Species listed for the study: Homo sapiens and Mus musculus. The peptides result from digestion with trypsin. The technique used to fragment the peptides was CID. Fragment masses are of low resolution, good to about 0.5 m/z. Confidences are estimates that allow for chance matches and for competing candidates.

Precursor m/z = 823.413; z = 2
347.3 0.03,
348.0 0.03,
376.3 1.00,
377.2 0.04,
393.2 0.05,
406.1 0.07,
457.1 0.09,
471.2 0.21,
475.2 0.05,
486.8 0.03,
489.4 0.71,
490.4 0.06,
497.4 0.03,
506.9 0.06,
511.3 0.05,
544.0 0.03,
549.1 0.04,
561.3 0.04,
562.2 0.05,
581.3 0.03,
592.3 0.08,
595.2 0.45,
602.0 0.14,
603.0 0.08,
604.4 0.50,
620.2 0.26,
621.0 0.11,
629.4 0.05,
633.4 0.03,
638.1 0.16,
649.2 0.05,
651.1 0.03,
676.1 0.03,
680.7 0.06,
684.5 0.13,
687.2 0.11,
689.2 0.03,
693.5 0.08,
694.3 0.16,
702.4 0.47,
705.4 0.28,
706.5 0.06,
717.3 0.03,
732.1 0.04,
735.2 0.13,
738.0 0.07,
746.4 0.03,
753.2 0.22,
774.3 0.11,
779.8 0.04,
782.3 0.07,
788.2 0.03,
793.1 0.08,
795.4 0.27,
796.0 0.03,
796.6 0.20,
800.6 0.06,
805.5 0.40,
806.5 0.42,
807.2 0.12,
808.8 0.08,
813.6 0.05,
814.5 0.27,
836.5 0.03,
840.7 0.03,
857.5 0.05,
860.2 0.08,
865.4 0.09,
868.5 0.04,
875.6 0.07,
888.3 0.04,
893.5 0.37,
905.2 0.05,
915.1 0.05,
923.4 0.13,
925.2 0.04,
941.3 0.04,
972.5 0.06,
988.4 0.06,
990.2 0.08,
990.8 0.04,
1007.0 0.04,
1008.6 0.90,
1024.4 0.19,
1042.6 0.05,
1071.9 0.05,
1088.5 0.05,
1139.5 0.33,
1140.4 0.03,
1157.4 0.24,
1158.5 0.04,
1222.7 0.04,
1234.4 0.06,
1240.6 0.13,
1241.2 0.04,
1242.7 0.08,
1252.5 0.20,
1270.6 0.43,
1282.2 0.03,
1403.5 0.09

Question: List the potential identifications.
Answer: EIYTMDSTTDIK(+229.16)
How sure: confident
Next best: none

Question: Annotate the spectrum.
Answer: 376.3 [y1] | 1008.6 [y7] | 489.4 [y2] | 604.4 [y3] | 702.4 [y10 2+] | 1270.6 [b11] | 806.5 [y5] | 893.5 [y6] | 1139.5 [y8] | 705.4 [y4] | 814.5 [precursor-H2O 2+] | 620.2 [b5-H2O] | 1157.4 [b10] | 753.2 [b6] | 1252.5 [b11-H2O] | 1024.4 [b9-H2O] | 638.1 [b5] | 923.4 [b8-H2O] | 1240.6 [y9] | 735.2 [b6-H2O] | 1403.5 [y10] | 406.1 [b3] | 490.4 [y2 isotope] | 706.5 [y4 isotope] | 1042.6 [b9] | 941.3 [b8] | 1222.7 [y9-H2O] | 1158.5 [b10 isotope] | 377.2 [y1 isotope] | 1140.4 [y8 isotope]

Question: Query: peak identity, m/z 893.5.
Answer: The annotation at m/z 893.5 is y6, which stands for the last 6 residues (STTDIK), charge 1+.